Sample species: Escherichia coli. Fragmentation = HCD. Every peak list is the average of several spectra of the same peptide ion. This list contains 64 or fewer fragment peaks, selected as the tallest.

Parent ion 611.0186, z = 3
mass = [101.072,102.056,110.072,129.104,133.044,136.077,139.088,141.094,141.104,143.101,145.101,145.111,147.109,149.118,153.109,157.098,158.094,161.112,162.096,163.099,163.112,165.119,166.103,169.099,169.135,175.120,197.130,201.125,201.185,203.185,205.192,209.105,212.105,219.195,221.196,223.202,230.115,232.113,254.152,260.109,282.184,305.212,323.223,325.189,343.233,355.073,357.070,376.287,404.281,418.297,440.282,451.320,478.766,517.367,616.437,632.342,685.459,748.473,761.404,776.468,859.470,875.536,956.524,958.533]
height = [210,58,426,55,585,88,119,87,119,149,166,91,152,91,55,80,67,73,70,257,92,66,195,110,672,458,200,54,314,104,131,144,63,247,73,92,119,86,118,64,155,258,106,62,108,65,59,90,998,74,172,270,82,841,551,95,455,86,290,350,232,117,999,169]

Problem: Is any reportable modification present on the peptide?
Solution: Yes. Present: an iTRAQ 8-plex tag on the N-terminus and carbamidomethylation on C4.

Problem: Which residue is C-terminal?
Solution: R, that is, arginine.

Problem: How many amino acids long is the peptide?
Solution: Residue count: 14.

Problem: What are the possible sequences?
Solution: (+304.21)-VLVC(+57.02)VPVGATQVER
Estimated probability: 0.99
Other contenders: nothing close

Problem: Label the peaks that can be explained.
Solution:
m/z 101.072: imm. Q
m/z 102.056: imm. E
m/z 133.044: imm. C(cam)
m/z 158.094: y1-NH3
m/z 175.120: y1
m/z 212.105: int GAT-H2O
m/z 230.115: int GAT
m/z 254.152: int PVG
m/z 305.212: whole tag
m/z 325.189: int PVGA
m/z 376.287: a1
m/z 404.281: b1
m/z 478.766: y9++
m/z 517.367: b2
m/z 616.437: b3
m/z 632.342: y5
m/z 748.473: a4
m/z 776.468: b4
m/z 859.470: y8
m/z 875.536: b5
m/z 956.524: y9

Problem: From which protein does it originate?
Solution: Cell shape-determining protein MreB (mreB, P0A9X4), residues 110 to 123.

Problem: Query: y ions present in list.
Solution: y1, y5, y8 and y9.

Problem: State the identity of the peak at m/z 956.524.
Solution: Identity of m/z 956.524: y9 - the last 9 residues (PVGATQVER), charge 1+.